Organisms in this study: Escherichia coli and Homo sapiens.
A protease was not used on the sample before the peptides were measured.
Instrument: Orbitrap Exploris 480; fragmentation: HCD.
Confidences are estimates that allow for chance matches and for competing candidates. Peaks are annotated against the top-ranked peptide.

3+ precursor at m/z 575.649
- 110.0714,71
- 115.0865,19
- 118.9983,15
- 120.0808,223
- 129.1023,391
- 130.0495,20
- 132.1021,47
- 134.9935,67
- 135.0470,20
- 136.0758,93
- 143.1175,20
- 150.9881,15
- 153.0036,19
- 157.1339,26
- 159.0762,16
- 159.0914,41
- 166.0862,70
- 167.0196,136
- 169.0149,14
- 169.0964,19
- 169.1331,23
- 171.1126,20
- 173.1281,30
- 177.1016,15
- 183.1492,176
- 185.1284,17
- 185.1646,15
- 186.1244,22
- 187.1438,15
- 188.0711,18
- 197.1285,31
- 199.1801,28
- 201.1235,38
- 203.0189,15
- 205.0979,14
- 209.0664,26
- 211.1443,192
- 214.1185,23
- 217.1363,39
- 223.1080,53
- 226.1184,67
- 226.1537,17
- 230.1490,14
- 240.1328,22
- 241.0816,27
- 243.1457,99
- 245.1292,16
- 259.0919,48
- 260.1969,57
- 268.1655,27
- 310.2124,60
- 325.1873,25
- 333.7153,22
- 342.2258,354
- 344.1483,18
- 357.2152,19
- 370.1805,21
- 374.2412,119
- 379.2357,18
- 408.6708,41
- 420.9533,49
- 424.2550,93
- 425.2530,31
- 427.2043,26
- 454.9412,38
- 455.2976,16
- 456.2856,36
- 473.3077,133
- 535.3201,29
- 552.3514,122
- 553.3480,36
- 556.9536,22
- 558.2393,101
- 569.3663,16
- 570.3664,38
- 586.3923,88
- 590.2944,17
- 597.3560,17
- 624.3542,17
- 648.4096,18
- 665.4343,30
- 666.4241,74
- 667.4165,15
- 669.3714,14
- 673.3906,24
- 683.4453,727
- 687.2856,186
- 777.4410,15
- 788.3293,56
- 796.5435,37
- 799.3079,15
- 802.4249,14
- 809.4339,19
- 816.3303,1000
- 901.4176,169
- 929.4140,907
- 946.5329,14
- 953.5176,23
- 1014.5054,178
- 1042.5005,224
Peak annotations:
132.1021,y1
260.1969,y2
374.2412,y3
473.3077,y4
586.3923,y5
683.4453,y6
342.2258,y6++
370.1805,b3
427.2043,b4
687.2856,b6
344.1483,b6++
816.3303,b7
408.6708,b7++
929.4140,b8
1042.5005,b9
357.2152,y3-NH3
455.2976,y4-H2O
456.2856,y4-NH3
569.3663,y5-NH3
666.4241,y6-NH3
333.7153,y6-NH3++
205.0979,b4-H2O++
799.3079,b7-NH3
901.4176,a8
1014.5054,a9
183.1492,internal IP-CO
186.1244,internal VN-CO
211.1443,internal IP
214.1185,internal VN
241.0816,internal EE-H2O
243.1457,internal NK
259.0919,internal EE
310.2124,internal PLV
424.2550,internal PLVN
552.3514,internal PLVNK
Top candidate: (ac)-GNRGMEELIPLVNKL
Est. probability: 0.99
Modifications: acetylation on the N-terminus
Theoretical neutral mass: 1723.9291 Da
Share of listed intensity explained: 68%
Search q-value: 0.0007
Source protein: Dynamin-2 (DNM2, P50570)
Protein's organism: Homo sapiens
Precursor neutral mass: 1723.925 Da